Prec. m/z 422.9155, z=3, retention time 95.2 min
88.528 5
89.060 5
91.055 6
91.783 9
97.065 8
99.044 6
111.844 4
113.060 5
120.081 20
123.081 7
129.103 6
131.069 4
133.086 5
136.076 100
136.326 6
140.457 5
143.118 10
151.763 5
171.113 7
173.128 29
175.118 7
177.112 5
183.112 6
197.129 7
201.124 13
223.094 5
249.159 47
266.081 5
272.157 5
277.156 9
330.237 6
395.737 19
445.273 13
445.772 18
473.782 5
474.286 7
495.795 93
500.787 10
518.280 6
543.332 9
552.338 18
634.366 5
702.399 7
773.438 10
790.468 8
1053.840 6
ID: YLTVAAIFRGR
Estimated confidence: 99%
Also possible: none
PTMs: none | Molecular formula: C59H95N17O14 | Precursor mass error: +0.2 ppm | Explained intensity: 72% | Backbone bonds with an ion: 5 of 10 | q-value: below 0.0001 | Precursor neutral mass: 1265.725 Da | Order not shown by the fragments: A5-G10
Assignments: 175.12 y1, 790.47 y7, 395.74 y7^2, 445.27 y8^2, 495.80 y9^2, 552.34 y10^2, 277.16 b2, 518.28 y4-NH3, 702.40 y6-NH3, 773.44 y7-NH3, 543.33 y10-H2O^2, 249.16 a2, 143.12 int VA-CO, 171.11 int VA, 173.13 int TV-CO, 183.11 int TV-H2O, 201.12 int TV, 120.08 F immonium, 136.08 Y immonium

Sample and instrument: Material from Mus musculus was analysed. Experimental condition: material: retina; genotype: wild type; health: healthy; time: postnatal day 38; setting: dark rearing to postnatal day 28, then cyclic light rearing for 9 days; sex: male. Protein digestion was performed with trypsin. Instrument = Q Exactive; fragmentation = HCD.